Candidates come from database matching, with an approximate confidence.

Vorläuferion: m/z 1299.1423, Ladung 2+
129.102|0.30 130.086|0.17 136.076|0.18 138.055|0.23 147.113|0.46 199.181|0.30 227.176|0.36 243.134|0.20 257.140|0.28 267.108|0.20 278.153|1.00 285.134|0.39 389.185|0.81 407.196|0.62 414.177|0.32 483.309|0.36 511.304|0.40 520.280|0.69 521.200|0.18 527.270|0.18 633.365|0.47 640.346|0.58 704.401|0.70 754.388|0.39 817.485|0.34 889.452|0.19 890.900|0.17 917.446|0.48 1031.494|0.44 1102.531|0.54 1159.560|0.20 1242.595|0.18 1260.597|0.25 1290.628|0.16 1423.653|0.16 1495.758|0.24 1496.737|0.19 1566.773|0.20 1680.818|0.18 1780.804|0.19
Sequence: IIFHENYNAGTYQNDIALIEMK (very high, 99%)
Modifications: none | Formula: C117H177N29O36S | Calculated mass: 2596.2632 Da | Mass error: +2.6 ppm | Share of listed intensity explained: 96% | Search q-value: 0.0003 | Stretches of unproven order: F3-H4, Q13-D15
Peak labels: [(278.153, "y2"), (389.185, "y3-H2O"), (704.401, "y6"), (520.280, "y4"), (407.196, "y3"), (640.346, "b5"), (1102.531, "b9"), (917.446, "b7"), (633.365, "y5"), (147.113, "y1"), (1031.494, "b8"), (511.304, "b4"), (285.134, "internal FH"), (754.388, "b6"), (483.309, "a4"), (227.176, "b2"), (817.485, "y7"), (414.177, "internal FHE"), (199.181, "a2"), (129.102, "y1-H2O"), (257.140, "internal FH-CO"), (1260.597, "b11"), (1495.758, "y13"), (267.108, "internal HE"), (243.134, "internal IE"), (1159.560, "b10"), (1566.773, "y14"), (1780.804, "b15"), (889.452, "a7"), (521.200, "internal ENYN"), (1680.818, "y15"), (136.076, "imm Y"), (1242.595, "y21++"), (130.086, "y1-NH3"), (890.900, "b15++"), (1290.628, "prec-NH3++"), (1423.653, "b12")]

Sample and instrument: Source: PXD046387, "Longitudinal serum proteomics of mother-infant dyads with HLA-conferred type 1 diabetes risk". Sample species: Homo sapiens. Serum diluted in 8 M urea, reduced (DTT), alkylated (IAA), trypsin digested, SepPak desalted; 500 ng on EASY-nLC 1200 with 40 cm C18 column, Q Exactive HF, data-dependent top-15 HCD. Recorded for this sample: material: cord blood serum; clinical group: HLA-conferred type 1 diabetes risk; time: birth. Enzyme: trypsin. Instrument: Q Exactive HF, HCD.